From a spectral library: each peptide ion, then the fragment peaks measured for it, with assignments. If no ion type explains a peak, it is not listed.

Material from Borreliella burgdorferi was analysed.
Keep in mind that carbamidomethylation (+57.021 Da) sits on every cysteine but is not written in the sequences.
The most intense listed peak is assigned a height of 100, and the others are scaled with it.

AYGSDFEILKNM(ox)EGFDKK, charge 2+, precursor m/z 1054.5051
129.102 (29) <y1-H2O>
136.076 (24) <imm(Y)>
207.113 (37) <a2>
235.107 (28) <b2>
275.208 (54) <y2>
277.119 (11) <int(FE)>
423.151 (11) <int(YGSD)>
494.188 (14) <b5>
594.324 (22) <y5>
770.299 (34) <b7>
775.913 (12) <y13-CH4SO 2+>
807.912 (14) <y13 2+>
883.384 (28) <b8>
905.453 (17) <y16-CH4SO 2+>
920.447 (40) <y8-CH4SO>
937.452 (17) <y16 2+>
966.437 (12) <y8-H2O>
984.444 (42) <y8>
996.463 (11) <b9>
1022.504 (100) <parent-CH4SO 2+>
1045.495 (18) <parent-H2O 2+>
1045.997 (32) <parent-NH3 2+>
1048.541 (46) <y9-CH4SO>
1112.539 (41) <y9>
1161.624 (47) <y10-CH4SO>
1225.622 (53) <y10>
1274.707 (22) <y11-CH4SO>
1321.649 (11) <b12-CH4SO>
1338.705 (30) <y11>
1403.747 (16) <y12-CH4SO>
1467.748 (14) <y12>
1550.819 (12) <y13-CH4SO>
1809.896 (11) <y16-CH4SO>
1833.792 (15) <b16>
How sure: 99%